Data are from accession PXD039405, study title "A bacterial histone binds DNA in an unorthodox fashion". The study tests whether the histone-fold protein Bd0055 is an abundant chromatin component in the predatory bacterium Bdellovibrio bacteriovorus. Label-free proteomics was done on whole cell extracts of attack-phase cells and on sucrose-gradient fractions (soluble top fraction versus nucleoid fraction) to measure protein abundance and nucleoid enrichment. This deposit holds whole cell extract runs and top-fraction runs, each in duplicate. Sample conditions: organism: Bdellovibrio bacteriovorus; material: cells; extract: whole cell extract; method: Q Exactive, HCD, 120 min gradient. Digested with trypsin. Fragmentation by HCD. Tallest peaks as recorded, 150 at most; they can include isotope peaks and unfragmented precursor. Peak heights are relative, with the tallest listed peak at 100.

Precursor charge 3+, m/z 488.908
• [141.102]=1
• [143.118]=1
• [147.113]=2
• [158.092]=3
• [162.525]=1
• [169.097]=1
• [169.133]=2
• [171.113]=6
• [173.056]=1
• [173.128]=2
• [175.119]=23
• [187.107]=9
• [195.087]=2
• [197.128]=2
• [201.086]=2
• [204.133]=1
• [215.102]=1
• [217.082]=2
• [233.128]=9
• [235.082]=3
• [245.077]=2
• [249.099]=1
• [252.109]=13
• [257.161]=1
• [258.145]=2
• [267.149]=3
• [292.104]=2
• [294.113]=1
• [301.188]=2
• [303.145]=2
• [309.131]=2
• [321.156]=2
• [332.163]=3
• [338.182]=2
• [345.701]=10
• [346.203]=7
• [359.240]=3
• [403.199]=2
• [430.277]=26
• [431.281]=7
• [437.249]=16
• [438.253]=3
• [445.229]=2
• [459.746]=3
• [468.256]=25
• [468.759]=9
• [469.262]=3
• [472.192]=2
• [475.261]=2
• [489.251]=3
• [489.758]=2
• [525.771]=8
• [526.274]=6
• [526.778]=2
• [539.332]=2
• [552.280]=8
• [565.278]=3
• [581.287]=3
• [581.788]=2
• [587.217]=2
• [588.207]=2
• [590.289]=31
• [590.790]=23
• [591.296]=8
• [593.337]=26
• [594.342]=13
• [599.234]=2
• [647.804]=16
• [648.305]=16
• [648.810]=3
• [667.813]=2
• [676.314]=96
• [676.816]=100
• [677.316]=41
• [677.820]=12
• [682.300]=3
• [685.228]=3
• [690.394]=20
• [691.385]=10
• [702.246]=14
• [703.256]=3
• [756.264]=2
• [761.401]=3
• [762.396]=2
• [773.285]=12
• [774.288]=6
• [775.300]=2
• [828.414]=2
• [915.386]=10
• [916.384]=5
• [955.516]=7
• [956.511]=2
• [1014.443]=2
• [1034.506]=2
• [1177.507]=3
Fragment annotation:
- a2, 143.118
- y1-17, 158.092
- b2, 171.113
- internal GD, 173.056
- y1, 175.119
- internal DV-28, 187.107
- internal DV, 215.102
- internal DE-28, 217.082
- internal DE, 245.077
- a3, 258.145
- y2-17, 321.156
- y2, 338.182
- y3, 437.249
- y3 13C, 438.253
- y7-17^2+, 459.746
- y7^2+, 468.256
- y7^2+ 13C, 468.759
- y7^2+ 13C2, 469.262
- y8^2+, 525.771
- y8^2+ 13C, 526.274
- y8^2+ 13C2, 526.778
- y4, 552.280
- y9-18^2+, 581.287
- y9-18^2+ 13C, 581.788
- y9^2+, 590.289
- y9^2+ 13C, 590.790
- y9^2+ 13C2, 591.296
- y10^2+, 647.804
- y10^2+ 13C, 648.305
- y10^2+ 13C2, 648.810
- y11^2+, 676.314
- y11^2+ 13C, 676.816
- y11^2+ 13C2, 677.316
- y11^2+ 13C3, 677.820
Candidate: IGDEDNLRDVYR 0.99
Modified residues: none | Formula: C61H97N19O23 | Theoretical neutral mass: 1463.7005 Da | Share of listed intensity explained: 63% | Stretches of unproven order: N6-R8
Another precursor seems to contribute: NHGYDDAPYAALR, 3+, precursor 488.23. Ions: b2 252.109, b3 309.131, y3 359.240, y4 430.277, b4 472.192, b5 587.217, y5 593.337, y6 690.394, b6 702.246, b7 773.285